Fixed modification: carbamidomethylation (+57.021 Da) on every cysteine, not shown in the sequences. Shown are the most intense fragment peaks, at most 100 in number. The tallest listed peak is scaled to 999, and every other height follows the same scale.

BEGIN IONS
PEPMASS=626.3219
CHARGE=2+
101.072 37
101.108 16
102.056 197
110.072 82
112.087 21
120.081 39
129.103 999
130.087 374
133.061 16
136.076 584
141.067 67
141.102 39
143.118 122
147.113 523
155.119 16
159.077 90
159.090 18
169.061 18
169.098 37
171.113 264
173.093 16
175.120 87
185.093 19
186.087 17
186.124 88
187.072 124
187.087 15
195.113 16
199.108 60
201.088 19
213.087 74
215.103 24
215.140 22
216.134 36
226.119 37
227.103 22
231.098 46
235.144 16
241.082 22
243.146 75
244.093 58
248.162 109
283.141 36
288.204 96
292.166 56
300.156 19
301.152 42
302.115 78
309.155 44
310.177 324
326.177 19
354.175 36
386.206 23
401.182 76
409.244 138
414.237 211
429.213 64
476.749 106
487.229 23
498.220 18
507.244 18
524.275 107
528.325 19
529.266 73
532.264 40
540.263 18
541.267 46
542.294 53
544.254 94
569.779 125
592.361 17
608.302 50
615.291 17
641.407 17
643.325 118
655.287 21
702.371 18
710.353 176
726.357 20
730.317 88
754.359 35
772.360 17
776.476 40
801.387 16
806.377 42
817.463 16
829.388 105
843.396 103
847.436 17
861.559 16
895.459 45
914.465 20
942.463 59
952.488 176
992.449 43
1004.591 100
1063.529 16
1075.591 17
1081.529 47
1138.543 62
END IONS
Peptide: LGEGGKWDVYK - 99%
Precursor error: -0.2 ppm
Matched intensity: 69%
Bonds covered: 9 of 10
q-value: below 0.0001
Protein: NADH-ubiquinone oxidoreductase 21.3 kDa subunit (20H10.080, P19968)
Residues: 172-182
Peak identities: 101.108 Imm-K | 102.056 Imm-E | 129.103 y1-H2O | 130.087 y1-NH3 | 136.076 Imm-Y | 143.118 a2 | 147.113 y1 | 159.077 int(GE-CO) | 159.090 Imm-W | 169.061 int(GE-H2O) | 171.113 b2 | 186.124 int(GK) | 187.072 int(GE) | 215.103 int(DV) | 243.146 int(GGK) | 244.093 int(GEG) | 292.166 y2-H2O | 300.156 b3 | 302.115 int(WD) | 310.177 y2 | 401.182 int(WDV) | 409.244 y3 | 476.749 y8^2 | 487.229 int(GKWD) | 507.244 y4-NH3 | 524.275 y4 | 532.264 y9-H2O^2 | 541.267 y9^2 | 542.294 b6 | 544.254 b10-H2O^2 | 569.779 y10^2 | 710.353 y5 | 843.396 b8 | 895.459 y7 | 942.463 b9 | 952.488 y8 | 1063.529 y9-H2O | 1081.529 y9 | 1138.543 y10

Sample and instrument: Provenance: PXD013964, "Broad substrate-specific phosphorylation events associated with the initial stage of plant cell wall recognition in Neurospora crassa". This sample is of Neurospora crassa origin. Sample details: strain: FGSC 2489; genotype: wild type; medium: Vogel's salts, pre-grown on 2% sucrose; treatment: cellobiose; dose: 0.5%; time: 2 minute. The proteins were cleaved with trypsin. Instrument = Q Exactive.